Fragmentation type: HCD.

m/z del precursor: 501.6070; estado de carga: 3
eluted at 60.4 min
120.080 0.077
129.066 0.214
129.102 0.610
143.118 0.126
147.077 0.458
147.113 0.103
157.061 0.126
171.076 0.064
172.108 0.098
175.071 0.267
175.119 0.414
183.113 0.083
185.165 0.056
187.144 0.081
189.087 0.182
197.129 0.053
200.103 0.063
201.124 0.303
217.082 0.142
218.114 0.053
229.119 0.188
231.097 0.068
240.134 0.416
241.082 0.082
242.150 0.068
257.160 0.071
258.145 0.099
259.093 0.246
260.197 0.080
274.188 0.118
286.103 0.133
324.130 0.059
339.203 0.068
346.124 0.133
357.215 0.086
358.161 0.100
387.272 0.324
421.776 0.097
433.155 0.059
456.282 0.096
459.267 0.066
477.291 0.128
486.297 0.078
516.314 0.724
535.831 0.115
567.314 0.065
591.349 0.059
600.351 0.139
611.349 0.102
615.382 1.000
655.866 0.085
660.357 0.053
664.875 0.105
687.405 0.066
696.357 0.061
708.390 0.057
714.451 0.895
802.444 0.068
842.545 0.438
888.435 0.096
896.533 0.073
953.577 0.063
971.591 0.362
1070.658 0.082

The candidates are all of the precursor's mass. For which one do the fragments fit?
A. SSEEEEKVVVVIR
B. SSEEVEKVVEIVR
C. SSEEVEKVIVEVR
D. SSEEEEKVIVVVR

SSEEVEKVVEIVR (B). Series b and y, matched ions: 9 for A, 18 for B, 16 for C and 9 for D.

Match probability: 99%
Marked peaks: a2 at 147.08, b2-18 at 157.06, b2 at 175.07, y1 at 175.12, internal SE-28 at 189.09, internal EV-28 at 201.12, internal SE at 217.08, internal EV at 229.12, internal EE-28 at 231.10, internal EK-18 at 240.13, internal EE-18 at 241.08, y2-17 at 257.16, internal EK at 258.15, internal EE at 259.09, y2 at 274.19, b3-18 at 286.10, internal VEK-18 at 339.20, internal SEE at 346.12, internal VEK at 357.22, internal EEV at 358.16, y3 at 387.27, y7^2 at 421.78, b4 at 433.16, internal VEKV at 456.28, y8-18^2 at 477.29, y8^2 at 486.30, y4 at 516.31, y9^2 at 535.83, y10-18^2 at 591.35, y10^2 at 600.35, y5 at 615.38, y11-18^2 at 655.87, y11^2 at 664.88, y12^2 at 708.39, y6 at 714.45, y7 at 842.55, b8 at 888.44, y8-18 at 953.58, y8 at 971.59, y9 at 1070.66